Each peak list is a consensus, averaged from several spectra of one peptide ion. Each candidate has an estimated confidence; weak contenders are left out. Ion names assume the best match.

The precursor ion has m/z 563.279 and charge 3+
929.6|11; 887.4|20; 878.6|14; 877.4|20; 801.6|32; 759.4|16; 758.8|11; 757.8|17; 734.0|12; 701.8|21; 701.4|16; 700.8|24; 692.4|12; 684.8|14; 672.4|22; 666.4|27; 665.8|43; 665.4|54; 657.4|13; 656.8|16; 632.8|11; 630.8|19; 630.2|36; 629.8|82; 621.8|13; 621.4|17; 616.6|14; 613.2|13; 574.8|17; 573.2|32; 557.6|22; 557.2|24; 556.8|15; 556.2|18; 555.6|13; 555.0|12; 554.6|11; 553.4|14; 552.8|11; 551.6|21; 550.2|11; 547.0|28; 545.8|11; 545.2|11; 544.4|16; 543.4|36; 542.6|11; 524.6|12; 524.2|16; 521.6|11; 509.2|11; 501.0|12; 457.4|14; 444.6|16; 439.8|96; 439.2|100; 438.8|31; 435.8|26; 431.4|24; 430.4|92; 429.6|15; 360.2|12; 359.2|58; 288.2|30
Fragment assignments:
- y2, 288.2
- y3, 359.2
- y4, 430.4
- y5, 543.4
- y6, 672.4
- y7, 801.6
- y8, 929.6
- y9²⁺, 501.0
- b6, 759.4
- b7, 887.4
- b9²⁺, 573.2
- b10²⁺, 629.8
- b11²⁺, 665.4
- b12²⁺, 700.8
- parent-H2O³⁺, 557.6
- y3 iso1, 360.2
- y4 iso1, 431.4
- y5 iso1, 544.4
Candidates, best first:
* MHYQQAQEEIAALR: confident
Modifications: none
Theoretical neutral mass: 1686.8148 Da
Share of listed intensity explained: 39%
Bonds covered: 8 of 13

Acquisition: Sample species: Danio rerio. Precursors were fragmented using CID. Expect fragment mass errors of up to 0.5 m/z.